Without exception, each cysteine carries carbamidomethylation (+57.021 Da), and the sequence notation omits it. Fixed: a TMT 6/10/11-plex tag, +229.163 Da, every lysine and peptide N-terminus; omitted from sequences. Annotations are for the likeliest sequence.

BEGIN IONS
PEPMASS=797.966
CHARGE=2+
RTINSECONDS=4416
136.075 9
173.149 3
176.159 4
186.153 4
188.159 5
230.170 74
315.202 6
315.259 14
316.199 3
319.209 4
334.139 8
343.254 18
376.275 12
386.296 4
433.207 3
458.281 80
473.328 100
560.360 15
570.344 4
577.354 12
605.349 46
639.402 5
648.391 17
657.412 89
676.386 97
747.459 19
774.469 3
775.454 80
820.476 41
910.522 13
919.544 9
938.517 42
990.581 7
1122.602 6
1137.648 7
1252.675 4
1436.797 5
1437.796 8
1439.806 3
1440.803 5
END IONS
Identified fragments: [(136.075, "imm. Y"), (230.170, "tag ion"), (315.259, "a1+"), (334.139, "int. DFA"), (343.254, "b1+"), (376.275, "y1+"), (433.207, "int. DFAV"), (458.281, "b2+"), (473.328, "y2+"), (560.360, "y3+"), (577.354, "a3+"), (605.349, "b3+"), (639.402, "y4-H2O+"), (648.391, "a4+"), (657.412, "y4+"), (676.386, "b4+"), (747.459, "a5+"), (775.454, "b5+"), (820.476, "y5+"), (910.522, "a6+"), (919.544, "y6+"), (938.517, "b6+"), (990.581, "y7+"), (1122.602, "b8+"), (1137.648, "y8+"), (1252.675, "y9+")]
Putative IDs: {"LDFAVYPSPK": 0.99}
Modified residues: only the fixed ones
Monoisotopic mass: 1593.9172 Da
Explained intensity: 93%
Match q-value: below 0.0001
Protein's organism: Drosophila melanogaster

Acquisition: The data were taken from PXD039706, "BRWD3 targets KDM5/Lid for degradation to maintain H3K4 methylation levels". The sample was taken from Drosophila melanogaster. Sample conditions: material: embryos; time: 18-24 h after egg laying; extract: anti-HA immunoprecipitation; mixed conditions: BRWD3-HA IP and Oregon-R control IP, 3 replicates each. Digestion: trypsin. Precursors were fragmented using HCD; instrument: Orbitrap Fusion.